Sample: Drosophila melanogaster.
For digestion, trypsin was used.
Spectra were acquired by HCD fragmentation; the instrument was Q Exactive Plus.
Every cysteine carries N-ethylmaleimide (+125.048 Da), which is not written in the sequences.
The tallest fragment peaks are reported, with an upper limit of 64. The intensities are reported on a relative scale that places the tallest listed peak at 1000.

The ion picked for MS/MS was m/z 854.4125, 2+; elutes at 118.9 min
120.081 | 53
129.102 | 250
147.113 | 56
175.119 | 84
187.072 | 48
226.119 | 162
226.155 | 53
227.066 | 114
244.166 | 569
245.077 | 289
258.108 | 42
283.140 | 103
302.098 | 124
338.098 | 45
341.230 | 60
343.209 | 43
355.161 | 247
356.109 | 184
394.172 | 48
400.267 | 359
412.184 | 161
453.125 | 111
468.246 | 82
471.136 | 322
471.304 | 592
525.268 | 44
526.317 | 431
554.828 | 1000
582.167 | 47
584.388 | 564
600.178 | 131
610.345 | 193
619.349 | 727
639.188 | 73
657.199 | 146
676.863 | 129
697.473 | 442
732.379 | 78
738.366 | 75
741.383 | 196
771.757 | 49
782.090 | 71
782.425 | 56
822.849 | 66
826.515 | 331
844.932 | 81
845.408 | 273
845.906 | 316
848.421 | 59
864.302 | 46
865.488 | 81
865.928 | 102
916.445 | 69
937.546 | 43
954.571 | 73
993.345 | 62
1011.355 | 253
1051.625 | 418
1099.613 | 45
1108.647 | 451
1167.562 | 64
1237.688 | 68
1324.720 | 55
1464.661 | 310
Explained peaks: [(147.113, "y(1)"), (244.166, "y(2)"), (400.267, "y(3)"), (471.304, "y(4)"), (584.388, "y(5)"), (697.473, "y(6)"), (826.515, "y(7)"), (954.571, "y(8)"), (1051.625, "y(9)"), (526.317, "y(9)^2"), (1108.647, "y(10)"), (554.828, "y(10)^2"), (1237.688, "y(11)"), (619.349, "y(11)^2"), (676.863, "y(12)^2"), (741.383, "y(13)^2"), (227.066, "b(2)"), (356.109, "b(3)"), (471.136, "b(4)"), (600.178, "b(5)"), (657.199, "b(6)"), (1011.355, "b(9)"), (1464.661, "b(13)"), (129.102, "y(1)-H2O"), (226.155, "y(2)-H2O"), (937.546, "y(8)-NH3"), (610.345, "y(11)-H2O^2"), (732.379, "y(13)-H2O^2"), (338.098, "b(3)-H2O"), (453.125, "b(4)-H2O"), (582.167, "b(5)-H2O"), (639.188, "b(6)-H2O"), (864.302, "b(8)-H2O"), (993.345, "b(9)-H2O"), (845.408, "prec-H2O^2"), (845.906, "prec-NH3^2"), (187.072, "internal EG"), (226.119, "internal PQ"), (245.077, "internal DE"), (258.108, "internal QE"), (283.140, "internal GPQ"), (302.098, "internal DEG"), (341.230, "internal LAR"), (355.161, "internal PQE"), (412.184, "internal EGPQ"), (468.246, "internal PQEL")]
Sequence: (-17.03)-QDEDEGPQELLARPK, probability 99%
Chemical formula: C72H114N20O28 | Share of listed intensity explained: 90% | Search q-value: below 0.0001 | Neutral mass: 1706.810 Da | Residues whose order the peaks leave open: Q1-D2